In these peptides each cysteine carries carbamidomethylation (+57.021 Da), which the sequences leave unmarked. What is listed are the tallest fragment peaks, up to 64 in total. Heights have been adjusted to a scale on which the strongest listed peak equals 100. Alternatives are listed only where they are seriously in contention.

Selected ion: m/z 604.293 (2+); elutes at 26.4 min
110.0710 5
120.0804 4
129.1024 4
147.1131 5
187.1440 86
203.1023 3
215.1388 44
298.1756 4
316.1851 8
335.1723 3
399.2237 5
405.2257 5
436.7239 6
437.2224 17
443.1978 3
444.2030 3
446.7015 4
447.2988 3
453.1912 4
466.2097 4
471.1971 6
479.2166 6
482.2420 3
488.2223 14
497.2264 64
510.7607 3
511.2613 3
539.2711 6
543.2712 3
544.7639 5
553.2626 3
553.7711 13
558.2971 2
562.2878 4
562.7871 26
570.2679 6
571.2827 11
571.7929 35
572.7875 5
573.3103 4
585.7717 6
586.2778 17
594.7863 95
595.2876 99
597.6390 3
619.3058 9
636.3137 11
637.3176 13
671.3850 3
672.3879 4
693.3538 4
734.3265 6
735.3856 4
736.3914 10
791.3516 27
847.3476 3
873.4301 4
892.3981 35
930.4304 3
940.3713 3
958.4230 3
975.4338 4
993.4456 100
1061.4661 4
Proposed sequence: TLTTGDHFGMK 0.99
Modified residues: none; Elemental formula: C52H82N14O17S; Bonds covered: 10 of 10
Interpreted peaks:
110.0710 5 immonium H
120.0804 4 immonium F
129.1024 4 y1-H2O
147.1131 5 y1
187.1440 86 a2
203.1023 3 int TT
215.1388 44 b2
298.1756 4 b3-H2O
316.1851 8 b3
335.1723 3 y3
399.2237 5 b4-H2O
405.2257 5 none
436.7239 6 none
437.2224 17 none
443.1978 3 none
444.2030 3 none
446.7015 4 y8++
447.2988 3 none
453.1912 4 none
466.2097 4 none
471.1971 6 none
479.2166 6 none
482.2420 3 y4
488.2223 14 y9-H2O++
497.2264 64 y9++
510.7607 3 none
511.2613 3 none
539.2711 6 none
543.2712 3 none
544.7639 5 y10-H2O++
553.2626 3 none
553.7711 13 y10++
558.2971 2 none
562.2878 4 none
562.7871 26 none
570.2679 6 none
571.2827 11 none
571.7929 35 none
572.7875 5 none
573.3103 4 none
585.7717 6 none
586.2778 17 none
594.7863 95 none
595.2876 99 parent-H2O++
597.6390 3 none
619.3058 9 y5
636.3137 11 none
637.3176 13 none
671.3850 3 none
672.3879 4 none
693.3538 4 none
734.3265 6 y6
735.3856 4 none
736.3914 10 none
791.3516 27 y7
847.3476 3 none
873.4301 4 none
892.3981 35 y8
930.4304 3 b9
940.3713 3 none
958.4230 3 none
975.4338 4 y9-H2O
993.4456 100 y9
1061.4661 4 b10

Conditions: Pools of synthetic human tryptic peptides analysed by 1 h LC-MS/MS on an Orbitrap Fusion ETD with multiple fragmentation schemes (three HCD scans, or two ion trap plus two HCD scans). Sample details: run type: standard. The fragments were produced by HCD. Source: synthetic peptides.